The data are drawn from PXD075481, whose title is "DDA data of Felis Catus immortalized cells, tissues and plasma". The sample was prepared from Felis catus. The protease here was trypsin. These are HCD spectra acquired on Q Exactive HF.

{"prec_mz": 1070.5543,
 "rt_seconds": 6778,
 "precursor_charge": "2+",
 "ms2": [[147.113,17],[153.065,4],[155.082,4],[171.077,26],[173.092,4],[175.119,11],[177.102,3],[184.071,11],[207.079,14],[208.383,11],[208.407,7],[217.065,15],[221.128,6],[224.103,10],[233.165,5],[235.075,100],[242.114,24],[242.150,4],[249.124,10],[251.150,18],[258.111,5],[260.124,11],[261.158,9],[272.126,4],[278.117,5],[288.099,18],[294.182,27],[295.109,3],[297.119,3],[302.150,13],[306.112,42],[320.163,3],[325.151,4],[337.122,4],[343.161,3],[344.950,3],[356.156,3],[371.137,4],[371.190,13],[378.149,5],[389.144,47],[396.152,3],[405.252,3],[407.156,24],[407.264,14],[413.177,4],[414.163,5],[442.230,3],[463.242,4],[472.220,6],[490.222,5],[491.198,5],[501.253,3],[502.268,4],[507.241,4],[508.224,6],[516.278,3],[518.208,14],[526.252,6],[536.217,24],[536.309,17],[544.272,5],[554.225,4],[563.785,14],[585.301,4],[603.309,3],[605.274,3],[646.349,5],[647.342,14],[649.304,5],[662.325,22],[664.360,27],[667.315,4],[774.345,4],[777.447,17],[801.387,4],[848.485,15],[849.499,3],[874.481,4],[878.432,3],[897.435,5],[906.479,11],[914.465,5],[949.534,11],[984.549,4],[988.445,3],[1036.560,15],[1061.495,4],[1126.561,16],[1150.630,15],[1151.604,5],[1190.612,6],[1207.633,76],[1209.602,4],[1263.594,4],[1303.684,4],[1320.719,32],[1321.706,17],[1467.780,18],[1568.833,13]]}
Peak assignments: y(1) +K = 147.113, y(2) +F = 294.182, y(3) +L = 407.264, y(4) +E = 536.309, y(5) +Q = 664.360, y(6) +I = 777.447, y(7) +A = 848.485, y(8) +T = 949.534, y(9) +S = 1036.560, y(10) +N = 1150.630, y(11) +G = 1207.633, y(12) +I = 1320.719, y(13) +F = 1467.780, y(14) +T = 1568.833, y(5)-H2O = 646.349, y(5)-NH3 = 647.342, y(11)-NH3 = 1190.612, y(12)-NH3 = 1303.684, int(STA-H2O) = 242.114, int(STA) = 260.124, int(ATF-H2O) = 302.150, int(ATF) = 320.163, int(IQE) = 371.190, int(AIQE) = 442.230
Candidate sequences: {"GLKMAATFIGNSTAIQELFK": "90%"}
Mods: none; Elemental formula: C97H158N24O28S; Error: -21.4 ppm; Bonds covered: 14 of 19; Source protein: Tubulin beta 4A class IVa (TUBB4A, A0ABI8ASP1); Protein positions: 520-539